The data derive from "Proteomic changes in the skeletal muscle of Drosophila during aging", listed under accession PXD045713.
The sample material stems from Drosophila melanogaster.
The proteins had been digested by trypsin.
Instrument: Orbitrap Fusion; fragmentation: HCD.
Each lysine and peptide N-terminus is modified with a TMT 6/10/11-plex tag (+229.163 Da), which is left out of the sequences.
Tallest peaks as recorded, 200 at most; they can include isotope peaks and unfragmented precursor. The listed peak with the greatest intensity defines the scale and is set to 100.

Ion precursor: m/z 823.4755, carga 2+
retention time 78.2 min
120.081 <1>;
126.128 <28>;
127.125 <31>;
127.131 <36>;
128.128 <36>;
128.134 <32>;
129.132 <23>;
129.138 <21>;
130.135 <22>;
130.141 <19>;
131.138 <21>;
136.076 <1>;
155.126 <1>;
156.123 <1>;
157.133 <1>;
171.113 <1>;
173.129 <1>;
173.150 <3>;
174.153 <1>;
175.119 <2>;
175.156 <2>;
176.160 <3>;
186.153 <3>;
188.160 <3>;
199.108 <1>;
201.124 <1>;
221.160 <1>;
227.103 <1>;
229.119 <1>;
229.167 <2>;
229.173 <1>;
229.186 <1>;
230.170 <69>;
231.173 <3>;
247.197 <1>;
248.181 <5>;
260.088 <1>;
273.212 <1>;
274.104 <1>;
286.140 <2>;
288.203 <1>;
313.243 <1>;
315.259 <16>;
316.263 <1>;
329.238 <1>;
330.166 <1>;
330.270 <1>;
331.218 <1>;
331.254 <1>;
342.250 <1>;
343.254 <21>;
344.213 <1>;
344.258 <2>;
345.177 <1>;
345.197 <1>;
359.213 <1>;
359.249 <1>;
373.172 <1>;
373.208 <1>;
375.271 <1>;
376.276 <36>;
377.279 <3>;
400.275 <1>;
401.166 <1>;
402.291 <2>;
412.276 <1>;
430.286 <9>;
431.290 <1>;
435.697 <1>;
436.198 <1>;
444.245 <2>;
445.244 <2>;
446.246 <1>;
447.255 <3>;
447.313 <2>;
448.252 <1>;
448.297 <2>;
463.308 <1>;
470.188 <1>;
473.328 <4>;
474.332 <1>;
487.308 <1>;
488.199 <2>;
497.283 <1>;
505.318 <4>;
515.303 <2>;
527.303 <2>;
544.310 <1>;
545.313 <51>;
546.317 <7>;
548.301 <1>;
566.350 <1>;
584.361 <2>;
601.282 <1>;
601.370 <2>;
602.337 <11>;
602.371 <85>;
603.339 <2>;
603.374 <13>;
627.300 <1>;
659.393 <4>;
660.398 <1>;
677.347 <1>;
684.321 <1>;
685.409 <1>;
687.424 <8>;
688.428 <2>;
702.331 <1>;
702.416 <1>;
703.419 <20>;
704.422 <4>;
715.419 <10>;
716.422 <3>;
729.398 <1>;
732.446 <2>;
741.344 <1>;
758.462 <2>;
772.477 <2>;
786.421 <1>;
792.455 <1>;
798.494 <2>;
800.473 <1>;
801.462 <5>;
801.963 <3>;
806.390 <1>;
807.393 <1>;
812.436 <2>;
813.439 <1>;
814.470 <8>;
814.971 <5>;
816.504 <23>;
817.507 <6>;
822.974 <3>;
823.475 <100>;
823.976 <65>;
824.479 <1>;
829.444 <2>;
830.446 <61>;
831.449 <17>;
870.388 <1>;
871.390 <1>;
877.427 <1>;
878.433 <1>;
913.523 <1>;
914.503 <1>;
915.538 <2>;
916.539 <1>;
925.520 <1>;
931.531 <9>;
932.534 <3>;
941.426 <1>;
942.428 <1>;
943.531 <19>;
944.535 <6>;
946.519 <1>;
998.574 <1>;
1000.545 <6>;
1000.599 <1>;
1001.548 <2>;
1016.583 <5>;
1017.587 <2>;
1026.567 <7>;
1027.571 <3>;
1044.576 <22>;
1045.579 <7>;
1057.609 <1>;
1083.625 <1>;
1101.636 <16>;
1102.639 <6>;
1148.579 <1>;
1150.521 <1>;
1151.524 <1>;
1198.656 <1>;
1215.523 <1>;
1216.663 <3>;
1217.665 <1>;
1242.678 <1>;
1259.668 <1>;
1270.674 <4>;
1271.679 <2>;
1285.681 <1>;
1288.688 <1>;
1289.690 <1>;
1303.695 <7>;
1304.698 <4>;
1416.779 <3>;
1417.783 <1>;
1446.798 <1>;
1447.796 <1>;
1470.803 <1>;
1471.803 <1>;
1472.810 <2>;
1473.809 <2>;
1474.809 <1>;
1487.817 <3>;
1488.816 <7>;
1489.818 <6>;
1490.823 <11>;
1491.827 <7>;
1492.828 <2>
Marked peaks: y1 +K (376.28), y2 +E (505.32), y3 +P (602.37), y4 +T (703.42), y5 +L (816.50), y6 +D (931.53), y8 +GL (1101.64), y9 +D (1216.66), y10 +S (1303.70), b1 +L (343.25), b2 +S (430.29), b3 +D (545.31), b4 +G (602.34), b5 +L (715.42), b6 +D (830.45), b7 +L (943.53), b8 +T (1044.58), b10 +PE (1270.67), y1-17 (359.25), y2-18 (487.31), y3-18 (584.36), y4-18 (685.41), y5-18 (798.49), y6-18 (913.52), y6-17 (914.50), y8-18 (1083.63), y9-18 (1198.66), y10-18 (1285.68), b2-18 (412.28), b3-18 (527.30), b6-18 (812.44), b7-18 (925.52), b8-18 (1026.57), a1 (315.26), a2 (402.29), a5 (687.42), a7 (915.54), a8 (1016.58), a10 (1242.68), p-18^2 (814.47), p^2 (823.48), int GL (171.11), int TP (199.11), int LD-28 (201.12), int PE (227.10), int LD (229.12), int SDG (260.09), int DGL (286.14), int DLT (330.17), int SDGL (373.17), int DGLD (401.17), intact tag (230.17), tag reporter (126.13), tag reporter (127.13), tag reporter (127.13), tag reporter (128.13), tag reporter (128.13), tag reporter (129.13), tag reporter (129.14), tag reporter (130.14), tag reporter (130.14), tag reporter (131.14), intact tag isotope (231.17), a1 isotope (316.26), b1 isotope (344.26), y1 isotope (377.28), b2 isotope (431.29), b3 isotope (546.32), b4 isotope (603.34), y3 isotope (603.37), a5 isotope (688.43), y4 isotope (704.42), b5 isotope (716.42), b6-18 isotope (813.44), p-18^2 isotope (814.97), y5 isotope (817.51), p^2 isotope (823.98), p^2 2nd isotope (824.48), b6 isotope (831.45), a7 isotope (916.54), y6 isotope (932.53), b7 isotope (944.54), a8 isotope (1017.59), b8-18 isotope (1027.57), b8 isotope (1045.58), y8 isotope (1102.64), y9 isotope (1217.67), b10 isotope (1271.68), y10 isotope (1304.70)
Proposed sequence: LSDGLDLTPEK
Confidence: secure
Modified residues: only the fixed ones | Chemical formula: C67[13C]8H126N14[15N]2O24 | Calculated mass: 1644.9340 Da | Mass error: +1.5 ppm | Backbone bonds with an ion: 10 of 10 | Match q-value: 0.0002 | Protein match: valine--tRNA ligase (ValRS-m, Q9VSR7) | Species: Drosophila melanogaster | Residues the ladder does not order: none